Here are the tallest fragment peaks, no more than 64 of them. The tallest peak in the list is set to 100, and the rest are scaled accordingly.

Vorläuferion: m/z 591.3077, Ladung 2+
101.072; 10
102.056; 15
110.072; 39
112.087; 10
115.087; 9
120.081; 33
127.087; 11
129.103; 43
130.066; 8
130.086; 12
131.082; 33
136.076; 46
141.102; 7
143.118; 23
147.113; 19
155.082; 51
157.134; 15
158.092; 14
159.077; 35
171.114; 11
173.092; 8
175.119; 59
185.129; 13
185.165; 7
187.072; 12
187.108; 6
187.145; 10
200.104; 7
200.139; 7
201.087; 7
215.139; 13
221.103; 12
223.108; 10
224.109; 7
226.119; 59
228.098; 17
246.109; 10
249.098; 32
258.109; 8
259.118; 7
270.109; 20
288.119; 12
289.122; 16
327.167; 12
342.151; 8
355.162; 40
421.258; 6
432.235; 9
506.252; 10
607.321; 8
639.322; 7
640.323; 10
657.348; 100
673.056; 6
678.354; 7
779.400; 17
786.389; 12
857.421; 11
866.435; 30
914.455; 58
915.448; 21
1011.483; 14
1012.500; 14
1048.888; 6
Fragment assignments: y5 at 657.348, y1 at 175.119, internal-APG at 226.119, y8 at 914.455, internal-EPQ at 355.162, a2 at 143.118, Imm-E at 102.056, y9 at 1011.483, y1-NH3 at 158.092, y6 at 786.389, b2 at 171.114, y7 at 857.421, y9^2+ at 506.252, Imm-Q at 101.072, y5-NH3 at 640.323, Imm-R-NH3 at 112.087, y3 at 432.235, internal-GAE at 258.109
Top hit: VAPGAEPQAWR (prob. 99%)
Monoisotopic mass: 1180.5989 Da
Share of listed intensity explained: 39%
Precursor neutral mass: 1180.601 Da
Stretches of unproven order: V1-A2, P7-Q8, A9-W10
Looks chimeric with: SASASTAADFVR [z=2] - b2 at 159.077, b3 at 246.109, y3 at 421.258, y5 at 607.321, y6 at 678.354, y7 at 779.400, y8 at 866.435

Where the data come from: The analysed material came from Bordetella bronchiseptica. Sample details: material: cells; medium: Stainer-Scholte medium. The proteins had been digested by trypsin. Source instrument: Q Exactive.